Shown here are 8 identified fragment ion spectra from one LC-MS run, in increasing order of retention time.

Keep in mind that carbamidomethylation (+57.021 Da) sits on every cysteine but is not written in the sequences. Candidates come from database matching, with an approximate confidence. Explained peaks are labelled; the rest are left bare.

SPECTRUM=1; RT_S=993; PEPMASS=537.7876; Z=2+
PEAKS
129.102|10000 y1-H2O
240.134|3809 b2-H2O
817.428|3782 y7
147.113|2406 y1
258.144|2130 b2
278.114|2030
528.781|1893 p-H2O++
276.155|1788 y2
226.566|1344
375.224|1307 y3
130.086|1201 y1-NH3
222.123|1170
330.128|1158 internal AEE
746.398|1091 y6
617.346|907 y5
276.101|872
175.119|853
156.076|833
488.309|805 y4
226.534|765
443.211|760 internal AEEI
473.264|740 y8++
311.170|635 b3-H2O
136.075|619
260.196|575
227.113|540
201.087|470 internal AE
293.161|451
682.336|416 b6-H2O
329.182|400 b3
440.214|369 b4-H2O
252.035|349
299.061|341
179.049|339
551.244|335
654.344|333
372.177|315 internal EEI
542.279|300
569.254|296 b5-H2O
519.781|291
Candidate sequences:
1. EKAEEIVEK (prob. 99%)
Protein's organism: Fervidobacterium pennivorans

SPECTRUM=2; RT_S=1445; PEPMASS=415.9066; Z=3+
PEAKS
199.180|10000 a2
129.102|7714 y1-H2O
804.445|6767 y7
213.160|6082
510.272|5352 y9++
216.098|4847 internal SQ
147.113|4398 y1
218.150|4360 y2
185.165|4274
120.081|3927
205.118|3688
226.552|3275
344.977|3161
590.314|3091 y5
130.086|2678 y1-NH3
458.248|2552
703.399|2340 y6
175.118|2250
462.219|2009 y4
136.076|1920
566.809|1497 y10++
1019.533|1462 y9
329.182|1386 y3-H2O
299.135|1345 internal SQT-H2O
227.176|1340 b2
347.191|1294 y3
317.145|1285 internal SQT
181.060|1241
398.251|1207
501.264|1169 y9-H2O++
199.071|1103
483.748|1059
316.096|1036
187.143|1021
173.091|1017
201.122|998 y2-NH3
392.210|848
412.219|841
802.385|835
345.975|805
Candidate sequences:
1. LISQTIKDEAK (prob. 99%)
Protein's organism: Fervidobacterium pennivorans

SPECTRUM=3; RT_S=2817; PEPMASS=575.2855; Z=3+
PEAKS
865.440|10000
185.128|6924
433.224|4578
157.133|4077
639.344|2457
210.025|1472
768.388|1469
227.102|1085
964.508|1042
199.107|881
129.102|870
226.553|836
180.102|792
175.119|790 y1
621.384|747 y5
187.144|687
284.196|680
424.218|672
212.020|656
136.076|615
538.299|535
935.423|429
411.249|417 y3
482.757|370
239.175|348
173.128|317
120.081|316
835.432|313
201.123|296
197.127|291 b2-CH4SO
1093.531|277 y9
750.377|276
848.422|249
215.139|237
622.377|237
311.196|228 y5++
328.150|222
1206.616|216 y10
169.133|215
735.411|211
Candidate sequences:
1. IM[Oxidation]EQLDENNPLHVR (prob. 90%)
Protein's organism: Fervidobacterium pennivorans

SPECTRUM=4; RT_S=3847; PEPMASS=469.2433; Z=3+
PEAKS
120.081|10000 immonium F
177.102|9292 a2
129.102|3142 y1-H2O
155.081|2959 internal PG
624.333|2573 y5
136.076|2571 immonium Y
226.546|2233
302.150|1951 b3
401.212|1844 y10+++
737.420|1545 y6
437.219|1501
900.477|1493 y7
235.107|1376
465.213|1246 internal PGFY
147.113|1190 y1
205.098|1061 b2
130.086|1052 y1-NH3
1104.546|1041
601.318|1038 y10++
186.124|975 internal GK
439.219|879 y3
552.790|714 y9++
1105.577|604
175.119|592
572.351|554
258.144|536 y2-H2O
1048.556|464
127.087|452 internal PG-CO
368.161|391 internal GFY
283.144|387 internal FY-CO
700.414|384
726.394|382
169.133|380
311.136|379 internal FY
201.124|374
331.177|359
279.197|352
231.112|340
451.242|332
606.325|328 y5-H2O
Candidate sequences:
1. GFPGFYIGKYEK (prob. 99%)
Protein's organism: Fervidobacterium pennivorans

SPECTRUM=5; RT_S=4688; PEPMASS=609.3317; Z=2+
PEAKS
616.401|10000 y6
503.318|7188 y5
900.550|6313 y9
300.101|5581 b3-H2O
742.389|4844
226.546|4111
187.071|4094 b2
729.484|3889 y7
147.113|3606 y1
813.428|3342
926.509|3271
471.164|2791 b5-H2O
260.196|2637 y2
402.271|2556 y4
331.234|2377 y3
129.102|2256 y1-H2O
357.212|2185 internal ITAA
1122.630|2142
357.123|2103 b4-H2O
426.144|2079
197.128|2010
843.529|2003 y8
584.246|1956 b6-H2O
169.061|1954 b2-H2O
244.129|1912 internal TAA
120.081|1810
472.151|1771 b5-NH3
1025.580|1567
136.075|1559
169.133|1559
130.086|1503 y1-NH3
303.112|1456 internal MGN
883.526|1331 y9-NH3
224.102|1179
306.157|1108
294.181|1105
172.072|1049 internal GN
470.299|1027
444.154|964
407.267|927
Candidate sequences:
1. EGMGNIITAALK (prob. 99%)
Protein's organism: Fervidobacterium pennivorans

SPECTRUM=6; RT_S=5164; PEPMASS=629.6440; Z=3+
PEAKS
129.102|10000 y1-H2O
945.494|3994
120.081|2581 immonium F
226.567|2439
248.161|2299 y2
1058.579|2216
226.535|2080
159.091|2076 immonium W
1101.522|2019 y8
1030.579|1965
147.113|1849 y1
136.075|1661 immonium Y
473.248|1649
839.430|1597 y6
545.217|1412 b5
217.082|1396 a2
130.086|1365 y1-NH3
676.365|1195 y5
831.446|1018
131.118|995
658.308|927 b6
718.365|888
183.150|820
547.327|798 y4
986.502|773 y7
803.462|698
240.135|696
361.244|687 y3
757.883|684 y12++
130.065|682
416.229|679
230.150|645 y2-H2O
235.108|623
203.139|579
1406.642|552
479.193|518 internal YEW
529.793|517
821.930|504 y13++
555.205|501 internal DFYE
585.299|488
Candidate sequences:
1. DEKGDLKDFYEWITK (prob. 99%)
Protein's organism: Fervidobacterium pennivorans

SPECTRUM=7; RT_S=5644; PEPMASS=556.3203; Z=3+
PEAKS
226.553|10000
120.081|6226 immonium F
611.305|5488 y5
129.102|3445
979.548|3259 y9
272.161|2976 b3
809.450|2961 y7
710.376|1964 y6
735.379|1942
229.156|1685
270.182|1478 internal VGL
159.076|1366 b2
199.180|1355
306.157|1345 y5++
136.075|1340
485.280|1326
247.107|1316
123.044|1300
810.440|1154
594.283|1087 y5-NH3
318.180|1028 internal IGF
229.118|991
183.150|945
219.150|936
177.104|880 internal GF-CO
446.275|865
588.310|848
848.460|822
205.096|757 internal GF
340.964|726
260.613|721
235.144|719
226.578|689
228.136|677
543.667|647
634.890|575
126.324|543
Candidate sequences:
1. TGIIGFVGLVVPHMAR (prob. 90%)
Protein's organism: Fervidobacterium pennivorans

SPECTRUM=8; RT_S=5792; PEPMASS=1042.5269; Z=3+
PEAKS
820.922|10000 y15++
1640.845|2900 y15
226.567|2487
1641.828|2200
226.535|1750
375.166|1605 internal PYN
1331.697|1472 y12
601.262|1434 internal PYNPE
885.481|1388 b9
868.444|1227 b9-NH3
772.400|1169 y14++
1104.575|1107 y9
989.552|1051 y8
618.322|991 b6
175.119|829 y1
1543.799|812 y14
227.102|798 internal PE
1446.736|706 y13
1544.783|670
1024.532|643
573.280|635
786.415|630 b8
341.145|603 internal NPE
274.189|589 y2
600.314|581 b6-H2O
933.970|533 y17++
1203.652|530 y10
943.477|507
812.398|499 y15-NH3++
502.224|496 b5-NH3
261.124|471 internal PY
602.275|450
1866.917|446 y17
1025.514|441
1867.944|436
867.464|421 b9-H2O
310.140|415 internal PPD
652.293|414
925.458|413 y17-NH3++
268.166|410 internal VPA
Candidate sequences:
1. FTVGNVPAVPYNPEPPDGAVDQFNNLVVR (prob. 90%)
Protein's organism: Fervidobacterium pennivorans

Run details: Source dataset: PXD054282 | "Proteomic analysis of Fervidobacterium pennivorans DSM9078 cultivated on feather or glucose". Sampled organism(s): Fervidobacterium pennivorans DSM 9078. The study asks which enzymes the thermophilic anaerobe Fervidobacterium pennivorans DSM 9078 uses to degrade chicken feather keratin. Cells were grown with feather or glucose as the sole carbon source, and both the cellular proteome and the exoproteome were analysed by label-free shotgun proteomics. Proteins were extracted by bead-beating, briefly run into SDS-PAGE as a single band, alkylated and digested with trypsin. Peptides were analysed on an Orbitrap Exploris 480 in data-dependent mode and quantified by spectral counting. Sample details: strain: DSM 9078; genome: CP003260. The enzyme used for digestion was trypsin. MS instrument: Orbitrap Exploris 480.